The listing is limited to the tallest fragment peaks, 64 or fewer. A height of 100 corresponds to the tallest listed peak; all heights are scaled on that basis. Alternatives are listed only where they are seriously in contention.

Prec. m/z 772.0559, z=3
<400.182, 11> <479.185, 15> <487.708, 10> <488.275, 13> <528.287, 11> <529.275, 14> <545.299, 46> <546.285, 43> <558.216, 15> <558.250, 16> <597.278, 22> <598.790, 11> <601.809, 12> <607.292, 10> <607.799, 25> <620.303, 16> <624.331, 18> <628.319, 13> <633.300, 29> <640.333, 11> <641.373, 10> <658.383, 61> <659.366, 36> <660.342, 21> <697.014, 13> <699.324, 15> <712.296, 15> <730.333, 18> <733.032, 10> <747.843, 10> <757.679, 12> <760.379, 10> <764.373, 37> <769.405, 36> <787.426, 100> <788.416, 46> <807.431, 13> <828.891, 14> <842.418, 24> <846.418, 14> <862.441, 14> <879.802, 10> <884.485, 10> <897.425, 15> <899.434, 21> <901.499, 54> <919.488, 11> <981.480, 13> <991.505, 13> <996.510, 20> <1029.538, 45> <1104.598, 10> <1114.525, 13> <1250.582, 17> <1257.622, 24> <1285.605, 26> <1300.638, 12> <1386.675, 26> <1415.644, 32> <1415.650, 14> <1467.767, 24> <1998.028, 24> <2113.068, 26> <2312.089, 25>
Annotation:
  479.185 b4
  488.275 y4
  528.287 y5-NH3
  545.299 y5
  598.790 b11-H2O^2
  607.799 b11^2
  641.373 y6-NH3
  658.383 y6
  699.324 b13-NH3^2
  712.296 b6-NH3
  764.373 b14^2
  769.405 y7-H2O
  787.426 y7
  828.891 b15^2
  842.418 b7
  899.434 b8
  981.480 b9-NH3
  991.505 y18-NH3^2
  1029.538 y9
  1285.605 b12
  2113.068 y19
Peptide: SNNYIHIGVDTAELELGNNLK, secure
Formula: C100H160N28O35; Monoisotopic mass: 2313.1601 Da; Error: -6.1 ppm; Cleavages seen: 10 of 20; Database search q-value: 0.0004; Measured neutral mass: 2313.146 Da; Residues the ladder does not order: S1-N2, N3-Y4, I5-I7, V9-T11, E13-L14, N18-K21

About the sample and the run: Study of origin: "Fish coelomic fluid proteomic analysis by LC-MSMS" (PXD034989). The proteins had been digested by trypsin. Recorded on timsTOF Pro.